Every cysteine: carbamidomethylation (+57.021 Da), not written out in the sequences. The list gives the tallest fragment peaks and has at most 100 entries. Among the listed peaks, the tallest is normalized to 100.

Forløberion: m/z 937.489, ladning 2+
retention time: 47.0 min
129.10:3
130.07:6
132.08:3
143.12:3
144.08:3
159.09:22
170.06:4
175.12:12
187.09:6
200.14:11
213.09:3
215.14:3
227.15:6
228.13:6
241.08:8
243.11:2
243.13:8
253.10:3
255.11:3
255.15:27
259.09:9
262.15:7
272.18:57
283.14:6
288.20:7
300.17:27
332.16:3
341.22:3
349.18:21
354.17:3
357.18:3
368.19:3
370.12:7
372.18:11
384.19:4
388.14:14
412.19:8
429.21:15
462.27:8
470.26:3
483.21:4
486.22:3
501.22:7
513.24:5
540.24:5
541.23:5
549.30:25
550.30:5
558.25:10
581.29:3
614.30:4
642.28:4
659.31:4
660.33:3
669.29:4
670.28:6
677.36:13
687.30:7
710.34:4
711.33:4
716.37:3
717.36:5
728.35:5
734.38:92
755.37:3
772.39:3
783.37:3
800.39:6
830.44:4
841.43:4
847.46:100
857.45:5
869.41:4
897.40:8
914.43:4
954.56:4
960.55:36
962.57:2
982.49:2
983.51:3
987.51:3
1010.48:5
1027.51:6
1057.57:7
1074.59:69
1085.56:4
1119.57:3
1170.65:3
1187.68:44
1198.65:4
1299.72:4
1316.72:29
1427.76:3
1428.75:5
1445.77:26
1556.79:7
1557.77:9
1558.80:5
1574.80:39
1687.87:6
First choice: WLEEELNILGQSISSR
How sure: 99%
Lower-ranked matches: n/a
Calculated monoisotopic mass: 1872.9581 Da; Explained intensity: 79%; Cleavages seen: 15 of 15; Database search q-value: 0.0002; Measured neutral mass: 1872.963 Da
Annotation: 847.46 y8 | 734.38 y7 | 1074.59 y10 | 272.18 a2 | 1187.68 y11 | 1574.80 y14 | 960.55 y9 | 1316.72 y12 | 300.17 b2 | 1445.77 y13 | 549.30 y5 | 159.09 imm W | 349.18 y3 | 429.21 b3 | 388.14 int(EEE) | 677.36 y6 | 175.12 y1 | 372.18 int(LEE) | 558.25 b4 | 259.09 int(EE) | 1557.77 y14-NH3 | 897.40 b7-NH3 | 243.13 int(LE) | 241.08 int(EE-H2O) | 462.27 y4 | 687.30 b5 | 501.22 int(LEEE) | 1556.79 y14-H2O | 262.15 y2 | 1057.57 y10-NH3 | 370.12 int(EEE-H2O) | 1027.51 b8 | 1687.87 y15 | 800.39 b6 | 228.13 int(LN) | 1010.48 b8-NH3 | 717.36 y7-NH3 | 540.24 b4-H2O | 914.43 b7 | 669.29 b5-H2O | 830.44 y8-NH3 | 1170.65 y11-NH3 | 716.37 y7-H2O | 660.33 y6-NH3 | 470.26 int(ELNI) | 486.22 int(EELN) | 341.22 int(LNI) | 772.39 a6 | 332.16 y3-NH3 | 357.18 int(ELN) | 215.14 int(LE-CO) | 1427.76 y13-H2O | 354.17 int(LEE-H2O)

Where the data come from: Source organism: Sus scrofa domesticus. Recorded for this sample: material: decellularized heart extracellular matrix hydrogel. The enzyme used for digestion was trypsin. Mass spectrometer Q Exactive HF, fragmentation HCD.